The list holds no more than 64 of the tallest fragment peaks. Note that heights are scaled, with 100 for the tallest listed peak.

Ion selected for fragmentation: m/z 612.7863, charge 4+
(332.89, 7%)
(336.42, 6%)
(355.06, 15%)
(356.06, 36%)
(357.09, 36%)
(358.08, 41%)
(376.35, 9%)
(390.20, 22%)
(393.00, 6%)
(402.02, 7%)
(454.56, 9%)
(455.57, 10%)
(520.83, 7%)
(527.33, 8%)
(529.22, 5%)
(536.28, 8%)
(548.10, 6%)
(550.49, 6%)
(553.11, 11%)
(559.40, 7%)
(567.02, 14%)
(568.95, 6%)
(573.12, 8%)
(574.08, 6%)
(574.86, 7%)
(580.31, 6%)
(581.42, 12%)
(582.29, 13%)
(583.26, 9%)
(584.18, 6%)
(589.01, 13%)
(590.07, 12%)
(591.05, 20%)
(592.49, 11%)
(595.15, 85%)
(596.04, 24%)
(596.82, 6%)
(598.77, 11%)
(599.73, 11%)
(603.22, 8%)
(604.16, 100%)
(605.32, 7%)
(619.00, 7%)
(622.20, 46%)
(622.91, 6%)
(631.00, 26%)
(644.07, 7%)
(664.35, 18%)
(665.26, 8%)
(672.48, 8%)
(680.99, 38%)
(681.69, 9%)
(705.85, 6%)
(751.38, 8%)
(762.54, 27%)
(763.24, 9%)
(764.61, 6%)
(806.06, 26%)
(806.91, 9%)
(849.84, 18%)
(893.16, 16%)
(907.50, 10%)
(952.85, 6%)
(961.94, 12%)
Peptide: [+304.2071]-SSGQSSSYGQHESASHHASGR
How sure: 0.99
Not ruled out: nothing close
Intensity explained: 21%
Backbone bonds with an ion: 7 of 20
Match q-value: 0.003
Source protein: Hornerin (HRNR, Q86YZ3)
Protein positions: 860-880
Organism: Homo sapiens
Observed mass: 2447.116 Da
Order not shown by the fragments: S1-G3, Q4-S6, G9-H11, E12-H16, A18-R21
What each peak is: 376.35 [y7^2 or b5^2], 390.20 [y4], 527.33 [y5], 536.28 [b3], 664.35 [y6 or b4], 680.99 [y13^2], 705.85 [b11^2], 762.54 [y14^2], 806.06 [y15^2], 849.84 [y16^2 or b14^2], 893.16 [y17^2 or b15^2], 907.50 [b7-18]

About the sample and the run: Source organism: Homo sapiens. Protease: trypsin. The measurements used Orbitrap Fusion Lumos as the mass spectrometer and CID for fragmentation. Fragments were measured at unit resolution, so match them within 0.5 m/z.